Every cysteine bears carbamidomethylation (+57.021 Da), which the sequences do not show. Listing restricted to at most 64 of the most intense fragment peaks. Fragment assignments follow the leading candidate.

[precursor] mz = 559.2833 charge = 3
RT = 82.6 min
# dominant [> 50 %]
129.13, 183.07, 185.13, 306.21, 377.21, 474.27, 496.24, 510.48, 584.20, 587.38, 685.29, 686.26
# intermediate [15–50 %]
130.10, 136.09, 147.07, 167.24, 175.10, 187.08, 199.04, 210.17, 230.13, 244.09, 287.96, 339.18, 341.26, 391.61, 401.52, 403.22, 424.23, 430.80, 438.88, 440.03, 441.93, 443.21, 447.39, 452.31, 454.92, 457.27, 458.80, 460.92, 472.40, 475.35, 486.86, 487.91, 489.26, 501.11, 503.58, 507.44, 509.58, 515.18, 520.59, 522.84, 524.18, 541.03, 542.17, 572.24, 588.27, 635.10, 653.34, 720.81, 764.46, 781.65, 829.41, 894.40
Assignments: {"147.07": "y1 +K", "424.23": "y3 +YN", "653.34": "y5 +TQ", "894.40": "y7 +LQ", "496.24": "y8²⁺ +P", "720.81": "y12²⁺", "572.24": "b5", "685.29": "b6 +I", "391.61": "b7²⁺ +P", "306.21": "b3-H3PO4", "377.21": "b4-H3PO4", "474.27": "b5-H3PO4", "136.09": "Imm-Y"}
Suggested sequence: VHS(+79.97)APIPLQTQYNK
Posterior probability: 99%
Mods: phosphorylation on S3; Monoisotopic mass: 1674.8131 Da; Matched intensity: 24%; Backbone bonds with an ion: 7 of 13; Protein match: Peflin (PEF1, P53238); Observed mass: 1674.828 Da

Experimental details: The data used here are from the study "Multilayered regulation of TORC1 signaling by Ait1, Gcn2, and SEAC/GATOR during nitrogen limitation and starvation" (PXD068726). Sample: Saccharomyces cerevisiae. The study examines how the TORC1 regulators Ait1, Gcn2 and SEAC/GATOR tune TORC1 signalling in budding yeast as cells shift from glutamine to proline medium and then to complete nitrogen starvation. Phosphoproteomics, with total protein measured from the enrichment flow-through, is compared across mutant strains and nitrogen conditions. Proteins were digested with trypsin. The spectra were recorded on Orbitrap Fusion Lumos. Expect fragment mass errors of up to 0.5 m/z.